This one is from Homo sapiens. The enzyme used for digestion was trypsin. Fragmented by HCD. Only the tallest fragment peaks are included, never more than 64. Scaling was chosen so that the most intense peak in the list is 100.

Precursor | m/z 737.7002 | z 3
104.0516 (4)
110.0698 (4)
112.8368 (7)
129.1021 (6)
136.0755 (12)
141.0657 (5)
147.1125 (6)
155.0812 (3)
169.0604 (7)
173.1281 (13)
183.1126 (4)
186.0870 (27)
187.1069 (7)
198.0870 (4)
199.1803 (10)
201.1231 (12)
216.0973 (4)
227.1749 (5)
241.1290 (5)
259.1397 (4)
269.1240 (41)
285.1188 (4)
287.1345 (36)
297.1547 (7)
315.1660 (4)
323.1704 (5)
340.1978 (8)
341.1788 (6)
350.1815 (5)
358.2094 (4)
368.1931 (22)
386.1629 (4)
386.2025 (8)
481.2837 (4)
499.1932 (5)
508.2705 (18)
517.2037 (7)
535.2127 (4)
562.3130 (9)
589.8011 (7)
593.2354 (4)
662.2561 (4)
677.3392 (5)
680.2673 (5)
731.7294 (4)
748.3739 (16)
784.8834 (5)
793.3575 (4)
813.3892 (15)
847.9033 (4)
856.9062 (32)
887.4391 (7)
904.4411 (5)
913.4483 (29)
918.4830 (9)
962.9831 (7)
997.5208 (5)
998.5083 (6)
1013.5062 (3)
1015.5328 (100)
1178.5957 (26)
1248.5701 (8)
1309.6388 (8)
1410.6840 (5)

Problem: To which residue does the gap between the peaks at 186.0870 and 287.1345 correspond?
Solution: The match is threonine (T): gap 101.0475, residue mass 101.0477.

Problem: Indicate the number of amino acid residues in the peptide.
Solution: It has 21 residues.

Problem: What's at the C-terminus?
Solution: K, lysine.

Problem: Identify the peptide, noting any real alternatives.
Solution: ANTVLSGGTTMYPGIADRMQK
Certainty: 99%
Lower-ranked matches: none

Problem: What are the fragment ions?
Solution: 104.0516 (imm. M) | 129.1021 (y1-H2O) | 136.0755 (imm. Y) | 147.1125 (y1) | 155.0812 (internal PG) | 169.0604 (b2-NH3) | 173.1281 (internal TV-CO) | 183.1126 (internal TV-H2O) | 186.0870 (b2) | 198.0870 (internal NT-H2O) | 201.1231 (internal TV) | 216.0973 (internal NT) | 259.1397 (a3) | 269.1240 (b3-H2O) | 287.1345 (b3) | 297.1547 (internal NTV-H2O) | 315.1660 (internal NTV) | 358.2094 (a4) | 368.1931 (b4-H2O) | 386.2025 (b4) | 508.2705 (y9(2+)) | 562.3130 (y4) | 589.8011 (y10(2+)) | 677.3392 (y5) | 748.3739 (y6) | 784.8834 (y14(2+)) | 813.3892 (y15(2+)) | 847.9033 (y16-H2O(2+)) | 856.9062 (y16(2+)) | 904.4411 (y17-H2O(2+)) | 913.4483 (y17(2+)) | 918.4830 (y8) | 962.9831 (y18(2+)) | 997.5208 (y9-H2O) | 998.5083 (y9-NH3) | 1013.5062 (y19(2+)) | 1015.5328 (y9) | 1178.5957 (y10) | 1309.6388 (y11) | 1410.6840 (y12)

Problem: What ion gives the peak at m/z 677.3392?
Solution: The peak at m/z 677.3392 is y5: the last 5 residues (DRMQK), charge 1+.

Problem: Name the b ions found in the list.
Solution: b2, b3 and b4.

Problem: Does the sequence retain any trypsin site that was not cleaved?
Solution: The missed-cleavage count is 1, with no cut after R18.